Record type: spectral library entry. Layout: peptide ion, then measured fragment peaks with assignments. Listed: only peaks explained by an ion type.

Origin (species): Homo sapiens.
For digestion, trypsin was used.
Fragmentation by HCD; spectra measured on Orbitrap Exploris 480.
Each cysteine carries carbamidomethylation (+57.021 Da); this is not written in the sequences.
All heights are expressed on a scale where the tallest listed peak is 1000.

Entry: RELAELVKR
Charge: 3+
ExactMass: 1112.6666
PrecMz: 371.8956
productMz: [175.12, 258.19, 303.21, 399.23, 402.28, 470.26, 515.36, 599.31, 644.41, 712.40]
int: [1000, 238, 481, 417, 814, 781, 554, 855, 277, 232]
label: ["y1", "y4²⁺", "y2", "b3", "y3", "b4", "y4", "b5", "y5", "b6"]
Conf.: near certain